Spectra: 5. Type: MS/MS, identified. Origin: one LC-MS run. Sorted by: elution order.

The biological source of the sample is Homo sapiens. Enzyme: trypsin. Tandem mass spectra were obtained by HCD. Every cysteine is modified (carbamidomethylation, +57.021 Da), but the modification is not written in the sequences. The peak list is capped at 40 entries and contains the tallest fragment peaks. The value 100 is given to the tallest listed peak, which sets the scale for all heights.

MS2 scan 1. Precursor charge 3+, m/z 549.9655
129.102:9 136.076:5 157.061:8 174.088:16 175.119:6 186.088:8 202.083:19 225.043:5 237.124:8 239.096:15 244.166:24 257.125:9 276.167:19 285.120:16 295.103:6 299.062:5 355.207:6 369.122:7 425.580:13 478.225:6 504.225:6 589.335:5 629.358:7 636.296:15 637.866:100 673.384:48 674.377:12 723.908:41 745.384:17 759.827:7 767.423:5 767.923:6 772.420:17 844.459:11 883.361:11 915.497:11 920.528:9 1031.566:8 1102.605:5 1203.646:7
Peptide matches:
1. NSTAPTRPPPGLTNPK - 99%
Organism: Homo sapiens
Residues the ladder does not order: T6-R7, G11-N14, P15-K16
Peaks accounted for:
129.102 9 y1-18
136.076 5 n/a
157.061 8 n/a
174.088 16 a2
175.119 6 n/a
186.088 8 n/a
202.083 19 b2
225.043 5 n/a
237.124 8 n/a
239.096 15 n/a
244.166 24 y2
257.125 9 n/a
276.167 19 n/a
285.120 16 b3-18
295.103 6 n/a
299.062 5 n/a
355.207 6 internal-PTR
369.122 7 n/a
425.580 13 n/a
478.225 6 n/a
504.225 6 n/a
589.335 5 y11^2+
629.358 7 y6
636.296 15 n/a
637.866 100 y12^2+
673.384 48 y13^2+
674.377 12 n/a
723.908 41 y14^2+
745.384 17 n/a
759.827 7 n/a
767.423 5 y15^2+
767.923 6 y15^2+ isotope
772.420 17 n/a
844.459 11 n/a
883.361 11 n/a
915.497 11 n/a
920.528 9 y9
1031.566 8 n/a
1102.605 5 n/a
1203.646 7 n/a

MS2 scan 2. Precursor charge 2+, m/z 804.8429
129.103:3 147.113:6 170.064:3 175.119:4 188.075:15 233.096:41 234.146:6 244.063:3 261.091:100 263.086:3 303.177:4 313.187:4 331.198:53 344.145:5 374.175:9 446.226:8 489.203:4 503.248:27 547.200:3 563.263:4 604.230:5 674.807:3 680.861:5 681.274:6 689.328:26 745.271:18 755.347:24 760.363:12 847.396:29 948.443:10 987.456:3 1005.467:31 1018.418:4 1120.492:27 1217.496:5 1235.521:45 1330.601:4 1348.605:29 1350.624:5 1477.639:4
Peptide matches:
1. MEIDDGTSAWGDPSK - 99%
Organism: Homo sapiens
Residues the ladder does not order: none
Peaks accounted for:
129.103 3 y1-18
147.113 6 y1
170.064 3 n/a
175.119 4 n/a
188.075 15 n/a
233.096 41 a2
234.146 6 y2
244.063 3 n/a
261.091 100 b2
263.086 3 n/a
303.177 4 n/a
313.187 4 y3-18
331.198 53 y3
344.145 5 internal-IDD
374.175 9 b3
446.226 8 y4
489.203 4 b4
503.248 27 y5
547.200 3 n/a
563.263 4 n/a
604.230 5 b5
674.807 3 y13^2+
680.861 5 n/a
681.274 6 n/a
689.328 26 y6
745.271 18 n/a
755.347 24 n/a
760.363 12 y7
847.396 29 y8
948.443 10 y9
987.456 3 y10-18
1005.467 31 y10
1018.418 4 n/a
1120.492 27 y11
1217.496 5 n/a
1235.521 45 y12
1330.601 4 y13-18
1348.605 29 y13
1350.624 5 n/a
1477.639 4 y14

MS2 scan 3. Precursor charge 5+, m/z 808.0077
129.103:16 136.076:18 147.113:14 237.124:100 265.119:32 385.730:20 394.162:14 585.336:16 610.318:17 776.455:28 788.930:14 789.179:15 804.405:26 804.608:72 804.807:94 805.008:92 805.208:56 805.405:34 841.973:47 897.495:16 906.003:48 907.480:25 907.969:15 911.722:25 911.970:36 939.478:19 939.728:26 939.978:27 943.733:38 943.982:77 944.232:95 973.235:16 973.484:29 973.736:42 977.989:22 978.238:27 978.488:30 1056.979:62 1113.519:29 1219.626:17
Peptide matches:
1. TYEMSASDTRQRQEWTAAIQMAIRLQAEGKTSLHK - 90%
Organism: Homo sapiens
Residues the ladder does not order: T1-Y2, M4-A18, A22-E28, G29-K30, T31-H34
Peaks accounted for:
129.103 16 y1-18
136.076 18 Y immonium
147.113 14 y1
237.124 100 a2
265.119 32 b2
385.730 20 y7^2+
394.162 14 b3
585.336 16 y5
610.318 17 n/a
776.455 28 y14^2+
788.930 14 n/a
789.179 15 n/a
804.405 26 parent-18^5+
804.608 72 parent-17^5+
804.807 94 parent-17^5+ isotope
805.008 92 parent-17^5+ 2nd isotope
805.208 56 parent-17^5+ 3rd isotope
805.405 34 n/a
841.973 47 y15^2+
897.495 16 y16-17^2+
906.003 48 y16^2+
907.480 25 n/a
907.969 15 n/a
911.722 25 n/a
911.970 36 n/a
939.478 19 n/a
939.728 26 n/a
939.978 27 n/a
943.733 38 n/a
943.982 77 n/a
944.232 95 n/a
973.235 16 n/a
973.484 29 n/a
973.736 42 n/a
977.989 22 n/a
978.238 27 n/a
978.488 30 n/a
1056.979 62 b18^2+
1113.519 29 b19^2+
1219.626 17 n/a

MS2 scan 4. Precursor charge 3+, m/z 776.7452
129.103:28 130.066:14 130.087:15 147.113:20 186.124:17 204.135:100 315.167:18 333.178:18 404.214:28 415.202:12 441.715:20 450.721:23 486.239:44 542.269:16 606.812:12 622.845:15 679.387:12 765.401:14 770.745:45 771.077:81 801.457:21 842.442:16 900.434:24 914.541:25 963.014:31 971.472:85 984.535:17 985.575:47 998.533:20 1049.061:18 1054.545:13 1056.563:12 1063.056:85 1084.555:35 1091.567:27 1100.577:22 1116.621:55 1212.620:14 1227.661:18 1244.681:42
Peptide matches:
1. QRQEWTAAIQMAIRLQAEGK - 99%
Organism: Homo sapiens
Residues the ladder does not order: Q1-E4, W5-T6, L15-Q16
Peaks accounted for:
129.103 28 y1-18
130.066 14 n/a
130.087 15 y1-17
147.113 20 y1
186.124 17 y2-18
204.135 100 y2
315.167 18 y3-18
333.178 18 y3
404.214 28 y4
415.202 12 b6^2+
441.715 20 b7-18^2+
450.721 23 b7^2+
486.239 44 b8^2+
542.269 16 b4
606.812 12 b10^2+
622.845 15 y11^2+
679.387 12 y12^2+
765.401 14 n/a
770.745 45 parent-18^3+
771.077 81 parent-17^3+
801.457 21 y7
842.442 16 b14^2+
900.434 24 b7
914.541 25 y8
963.014 31 b16^2+
971.472 85 b8
984.535 17 n/a
985.575 47 y9
998.533 20 b17^2+
1049.061 18 n/a
1054.545 13 b18-17^2+
1056.563 12 a9
1063.056 85 b18^2+
1084.555 35 b9
1091.567 27 b19^2+
1100.577 22 n/a
1116.621 55 y10
1212.620 14 b10
1227.661 18 y11-17
1244.681 42 y11

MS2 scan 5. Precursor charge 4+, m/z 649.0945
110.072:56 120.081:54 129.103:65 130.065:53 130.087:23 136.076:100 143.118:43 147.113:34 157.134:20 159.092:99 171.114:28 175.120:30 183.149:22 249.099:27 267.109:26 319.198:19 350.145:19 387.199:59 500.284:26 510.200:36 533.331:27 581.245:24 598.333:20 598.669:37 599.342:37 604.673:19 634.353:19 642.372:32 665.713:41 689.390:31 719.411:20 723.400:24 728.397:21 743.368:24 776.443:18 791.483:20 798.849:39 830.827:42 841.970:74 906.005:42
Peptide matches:
1. (pyro)-QEWTAAIQMAIRLQAEGKTSLHK - 90%
Organism: Homo sapiens
Residues the ladder does not order: Q1-T4, A6-I7, A10-H22
Peaks accounted for:
110.072 56 H immonium
120.081 54 n/a
129.103 65 y1-18
130.065 53 n/a
130.087 23 y1-17
136.076 100 n/a
143.118 43 n/a
147.113 34 y1
157.134 20 n/a
159.092 99 W immonium
171.114 28 n/a
175.120 30 n/a
183.149 22 n/a
249.099 27 n/a
267.109 26 n/a
319.198 19 n/a
350.145 19 n/a
387.199 59 n/a
500.284 26 n/a
510.200 36 b4-18
533.331 27 n/a
581.245 24 b5-18
598.333 20 n/a
598.669 37 n/a
599.342 37 n/a
604.673 19 n/a
634.353 19 n/a
642.372 32 n/a
665.713 41 y18^3+
689.390 31 y19^3+
719.411 20 n/a
723.400 24 n/a
728.397 21 n/a
743.368 24 n/a
776.443 18 y14^2+
791.483 20 n/a
798.849 39 n/a
830.827 42 n/a
841.970 74 y15^2+
906.005 42 y16^2+